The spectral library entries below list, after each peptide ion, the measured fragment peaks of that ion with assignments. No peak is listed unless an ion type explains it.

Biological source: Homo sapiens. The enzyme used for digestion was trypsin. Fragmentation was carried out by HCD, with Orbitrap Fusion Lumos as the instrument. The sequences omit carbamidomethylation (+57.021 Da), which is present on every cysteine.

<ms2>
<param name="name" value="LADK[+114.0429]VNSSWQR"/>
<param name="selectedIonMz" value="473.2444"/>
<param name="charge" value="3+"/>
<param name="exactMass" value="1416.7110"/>
<data>
<pt mass_to_charge="157.133" I="799" ion="a2"/>
<pt mass_to_charge="159.091" I="315" ion="W immonium"/>
<pt mass_to_charge="175.119" I="709" ion="y1"/>
<pt mass_to_charge="185.129" I="411" ion="b2"/>
<pt mass_to_charge="286.151" I="281" ion="y2-17"/>
<pt mass_to_charge="303.177" I="497" ion="y2"/>
<pt mass_to_charge="489.256" I="771" ion="y3"/>
<pt mass_to_charge="576.290" I="552" ion="y4"/>
<pt mass_to_charge="663.322" I="814" ion="y5"/>
<pt mass_to_charge="777.366" I="999" ion="y6"/>
<pt mass_to_charge="876.429" I="631" ion="y7"/>
</data>
</ms2>
Certainty: secure